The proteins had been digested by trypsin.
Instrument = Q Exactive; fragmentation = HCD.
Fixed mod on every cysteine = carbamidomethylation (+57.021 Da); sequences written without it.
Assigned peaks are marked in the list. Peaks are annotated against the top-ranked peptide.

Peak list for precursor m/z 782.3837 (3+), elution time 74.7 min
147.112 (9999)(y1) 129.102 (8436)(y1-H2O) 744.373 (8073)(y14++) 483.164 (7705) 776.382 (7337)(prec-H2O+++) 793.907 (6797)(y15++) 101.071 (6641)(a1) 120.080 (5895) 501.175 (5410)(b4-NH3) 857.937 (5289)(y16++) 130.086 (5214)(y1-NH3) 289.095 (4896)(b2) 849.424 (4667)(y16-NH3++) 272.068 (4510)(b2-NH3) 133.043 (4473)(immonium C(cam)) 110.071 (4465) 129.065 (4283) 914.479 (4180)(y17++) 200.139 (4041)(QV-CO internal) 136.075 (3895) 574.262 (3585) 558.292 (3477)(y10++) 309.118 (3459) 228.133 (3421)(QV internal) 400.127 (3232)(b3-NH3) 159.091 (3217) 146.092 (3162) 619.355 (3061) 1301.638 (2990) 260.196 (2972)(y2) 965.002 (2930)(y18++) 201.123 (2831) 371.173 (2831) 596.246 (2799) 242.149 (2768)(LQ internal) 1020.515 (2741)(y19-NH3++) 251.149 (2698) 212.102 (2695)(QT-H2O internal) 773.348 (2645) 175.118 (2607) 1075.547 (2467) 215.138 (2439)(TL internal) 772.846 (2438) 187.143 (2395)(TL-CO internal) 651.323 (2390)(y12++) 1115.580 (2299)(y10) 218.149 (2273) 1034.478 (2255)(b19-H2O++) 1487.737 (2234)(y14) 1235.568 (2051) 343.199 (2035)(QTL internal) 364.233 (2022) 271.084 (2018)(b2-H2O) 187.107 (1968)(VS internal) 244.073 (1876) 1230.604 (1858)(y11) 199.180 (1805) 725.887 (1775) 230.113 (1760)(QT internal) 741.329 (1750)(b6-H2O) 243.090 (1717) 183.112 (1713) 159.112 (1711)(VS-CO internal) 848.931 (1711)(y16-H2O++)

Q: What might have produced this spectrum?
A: QCQTLQVSVADAEQRGENALK
Match probability: 99%

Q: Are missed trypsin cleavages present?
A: The peptide has 1, after R15.

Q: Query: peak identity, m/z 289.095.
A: m/z: 289.095 | Ion: b2 | Description: the first 2 residues (QC), charge 1+